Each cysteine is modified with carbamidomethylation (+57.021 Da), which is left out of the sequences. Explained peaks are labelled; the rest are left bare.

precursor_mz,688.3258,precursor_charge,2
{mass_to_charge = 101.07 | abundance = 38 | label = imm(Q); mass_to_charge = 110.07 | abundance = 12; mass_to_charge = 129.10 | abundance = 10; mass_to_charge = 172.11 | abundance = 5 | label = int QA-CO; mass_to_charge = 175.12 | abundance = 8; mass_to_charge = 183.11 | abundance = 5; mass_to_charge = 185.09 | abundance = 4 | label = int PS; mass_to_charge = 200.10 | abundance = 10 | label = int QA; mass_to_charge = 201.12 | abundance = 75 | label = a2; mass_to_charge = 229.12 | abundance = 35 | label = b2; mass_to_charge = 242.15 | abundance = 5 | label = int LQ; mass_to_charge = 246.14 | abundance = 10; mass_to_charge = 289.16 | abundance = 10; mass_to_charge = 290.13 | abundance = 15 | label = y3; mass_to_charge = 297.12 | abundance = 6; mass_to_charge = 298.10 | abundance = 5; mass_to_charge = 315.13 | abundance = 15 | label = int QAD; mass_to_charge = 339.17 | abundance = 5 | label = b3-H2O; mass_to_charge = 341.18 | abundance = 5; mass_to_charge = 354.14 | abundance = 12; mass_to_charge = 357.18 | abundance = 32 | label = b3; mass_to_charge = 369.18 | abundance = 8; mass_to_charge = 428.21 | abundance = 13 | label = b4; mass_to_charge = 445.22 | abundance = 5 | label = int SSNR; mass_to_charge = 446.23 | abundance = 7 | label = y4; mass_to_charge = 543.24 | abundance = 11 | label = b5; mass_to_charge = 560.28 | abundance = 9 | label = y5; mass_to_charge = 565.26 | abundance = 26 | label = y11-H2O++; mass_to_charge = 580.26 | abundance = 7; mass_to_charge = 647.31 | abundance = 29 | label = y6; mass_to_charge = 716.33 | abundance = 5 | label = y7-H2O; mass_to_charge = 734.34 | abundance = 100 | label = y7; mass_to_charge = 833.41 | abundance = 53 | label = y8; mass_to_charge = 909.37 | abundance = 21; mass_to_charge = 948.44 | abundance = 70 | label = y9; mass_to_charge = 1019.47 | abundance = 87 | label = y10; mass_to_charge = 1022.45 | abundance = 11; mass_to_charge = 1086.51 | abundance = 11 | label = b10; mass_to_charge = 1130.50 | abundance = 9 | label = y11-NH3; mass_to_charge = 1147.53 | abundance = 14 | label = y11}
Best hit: DLQADVSSNRPSS [very high, 99%]
Modifications: none; Precursor error: -0.4 ppm; Intensity explained: 84%; Bonds covered: 9 of 12; Species: Mus musculus; Peptide ends: one end was not made by the enzyme

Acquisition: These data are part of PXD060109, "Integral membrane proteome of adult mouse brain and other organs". The biological material was derived from Mus musculus. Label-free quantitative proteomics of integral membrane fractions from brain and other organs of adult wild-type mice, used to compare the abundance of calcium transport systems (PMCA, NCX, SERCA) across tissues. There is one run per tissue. Sample details: genotype: wild type; material: spleen; extract: integral membrane fraction (carbonate-extracted); time: adult. Proteins were cut into peptides with trypsin.